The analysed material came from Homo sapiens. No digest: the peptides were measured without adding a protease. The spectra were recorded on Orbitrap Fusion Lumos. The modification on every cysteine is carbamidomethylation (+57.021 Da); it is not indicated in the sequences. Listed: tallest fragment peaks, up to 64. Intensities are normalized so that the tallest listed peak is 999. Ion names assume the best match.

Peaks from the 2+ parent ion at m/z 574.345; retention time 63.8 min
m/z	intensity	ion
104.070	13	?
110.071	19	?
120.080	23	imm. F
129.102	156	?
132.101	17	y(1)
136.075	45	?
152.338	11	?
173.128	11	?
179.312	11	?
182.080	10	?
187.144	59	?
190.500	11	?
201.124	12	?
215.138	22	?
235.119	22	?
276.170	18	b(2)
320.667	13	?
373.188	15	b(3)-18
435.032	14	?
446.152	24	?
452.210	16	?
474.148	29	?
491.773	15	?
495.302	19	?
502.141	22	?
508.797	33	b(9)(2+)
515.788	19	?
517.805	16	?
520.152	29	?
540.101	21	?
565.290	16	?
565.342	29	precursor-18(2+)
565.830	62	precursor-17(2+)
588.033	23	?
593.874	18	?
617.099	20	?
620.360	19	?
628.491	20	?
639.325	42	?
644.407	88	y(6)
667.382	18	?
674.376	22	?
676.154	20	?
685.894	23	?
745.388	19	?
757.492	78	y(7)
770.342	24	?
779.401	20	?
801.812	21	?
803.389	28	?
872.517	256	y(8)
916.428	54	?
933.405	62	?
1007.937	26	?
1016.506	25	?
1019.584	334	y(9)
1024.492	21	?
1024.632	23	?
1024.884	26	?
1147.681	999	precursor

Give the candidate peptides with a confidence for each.
KFDLAARTLL, probability 99%

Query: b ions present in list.
b2 and b9.

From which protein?
Probable E3 ubiquitin-protein ligase HERC1 (HERC1, Q15751), residues 2881 to 2890.